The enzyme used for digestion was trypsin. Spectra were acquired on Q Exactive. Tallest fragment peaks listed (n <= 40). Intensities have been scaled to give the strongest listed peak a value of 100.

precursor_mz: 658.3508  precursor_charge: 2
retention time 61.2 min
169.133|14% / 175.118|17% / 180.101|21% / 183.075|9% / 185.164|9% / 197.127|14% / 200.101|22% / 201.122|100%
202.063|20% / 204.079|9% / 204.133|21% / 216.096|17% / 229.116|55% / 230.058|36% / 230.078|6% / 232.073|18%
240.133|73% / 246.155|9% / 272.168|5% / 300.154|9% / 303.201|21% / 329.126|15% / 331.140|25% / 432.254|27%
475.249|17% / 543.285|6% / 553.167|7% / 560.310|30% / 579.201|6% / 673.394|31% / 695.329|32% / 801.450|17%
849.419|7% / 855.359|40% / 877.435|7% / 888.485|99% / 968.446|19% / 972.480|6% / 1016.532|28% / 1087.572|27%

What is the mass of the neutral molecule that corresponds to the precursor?
Multiplying (m/z − 1.00728) by 2 gives a neutral mass of 1314.687 Da.

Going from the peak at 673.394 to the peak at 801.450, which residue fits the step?
The spacing comes out at 128.056. That corresponds to glutamine (Q), residue mass 128.059.

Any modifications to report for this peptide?
No reportable modification.

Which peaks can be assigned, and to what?
175.12 y1; 246.16 y2; 432.25 y4; 560.31 y5; 673.39 y6; 801.45 y7; 888.49 y8; 1016.53 y9; 1087.57 y10; 229.12 b2; 300.15 b3; 543.29 y5-NH3; 201.12 a2; 200.10 int AQ; 216.10 int QS

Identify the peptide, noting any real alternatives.
1. DIAQSQIQSVAR, near certain, 99%

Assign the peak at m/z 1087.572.
The ion y10 accounts for m/z 1087.572: the last 10 residues (AQSQIQSVAR), charge 1+.

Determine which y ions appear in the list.
y1, y2, y4, y5, y6, y7, y8, y9 and y10.

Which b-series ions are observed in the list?
b2 and b3.

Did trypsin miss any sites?
Count: 0.